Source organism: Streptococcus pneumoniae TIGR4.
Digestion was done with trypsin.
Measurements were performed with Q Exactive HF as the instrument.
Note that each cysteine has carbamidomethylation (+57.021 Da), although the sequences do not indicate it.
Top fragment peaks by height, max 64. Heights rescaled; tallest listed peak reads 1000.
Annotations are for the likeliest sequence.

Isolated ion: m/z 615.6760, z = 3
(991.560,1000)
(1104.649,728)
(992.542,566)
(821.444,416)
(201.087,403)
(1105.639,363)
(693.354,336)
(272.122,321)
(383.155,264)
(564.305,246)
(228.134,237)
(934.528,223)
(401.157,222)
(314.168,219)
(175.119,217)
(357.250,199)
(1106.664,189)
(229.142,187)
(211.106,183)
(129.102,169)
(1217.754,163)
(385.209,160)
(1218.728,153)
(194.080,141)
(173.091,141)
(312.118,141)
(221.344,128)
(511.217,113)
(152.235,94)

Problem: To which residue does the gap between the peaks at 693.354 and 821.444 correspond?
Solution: The gap is 128.090, which matches lysine (K), residue mass 128.095.

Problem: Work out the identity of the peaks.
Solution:
991.560 → y8
1104.649 → y9
821.444 → y6
201.087 → int EA
693.354 → y5
272.122 → int EAA
564.305 → y4
228.134 → b2
934.528 → y7
314.168 → int AEI
175.119 → y1
211.106 → b2-NH3
385.209 → int AAEI
173.091 → int EA-CO

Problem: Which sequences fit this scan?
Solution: {"VQEAAEILGLKEFLER": "99%"}

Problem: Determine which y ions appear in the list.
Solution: y1, y4, y5, y6, y7, y8 and y9.

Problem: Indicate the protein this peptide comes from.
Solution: Sugar ABC transporter, ATP-binding protein (msmK, A0A0H2UQW6), residues 116 to 131.

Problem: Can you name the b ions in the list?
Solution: b2.